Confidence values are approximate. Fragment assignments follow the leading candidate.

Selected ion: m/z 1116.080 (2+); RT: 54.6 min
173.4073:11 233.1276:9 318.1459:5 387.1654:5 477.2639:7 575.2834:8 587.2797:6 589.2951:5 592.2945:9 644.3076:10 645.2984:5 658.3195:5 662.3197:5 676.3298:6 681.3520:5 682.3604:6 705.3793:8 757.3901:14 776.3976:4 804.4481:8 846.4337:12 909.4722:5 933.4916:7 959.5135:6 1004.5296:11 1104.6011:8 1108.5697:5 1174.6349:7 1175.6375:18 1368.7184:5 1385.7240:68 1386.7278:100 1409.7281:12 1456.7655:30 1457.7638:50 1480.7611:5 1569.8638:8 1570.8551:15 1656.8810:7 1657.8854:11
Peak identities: int. GPY = 318.15 | y4 = 477.26 | b5 = 575.28 | y5 = 592.29 | b6-H2O = 644.31 | b6 = 662.32 | y6 = 705.38 | b7-H2O = 757.39 | y7 = 804.45 | b8 = 846.43 | y8 = 933.49 | y9 = 1004.53 | y11 = 1174.63 | y13 = 1385.72 | y13 13C = 1386.73 | y14 = 1456.77 | y14 13C = 1457.76 | y15 = 1569.86 | y16 = 1656.88 | y16 13C = 1657.89
Top candidate: [Carbamidomethyl]-LSGPYSLAPNAVAEVIDTQTK
Confidence: medium

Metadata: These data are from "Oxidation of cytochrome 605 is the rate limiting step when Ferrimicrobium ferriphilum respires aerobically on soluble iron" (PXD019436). Sample species: Ferrimicrobium acidiphilum DSM 19497. Experimental condition: strain: DSM 19497; material: cells. The protease here was trypsin. Mass spectrometer Orbitrap Fusion, fragmentation HCD.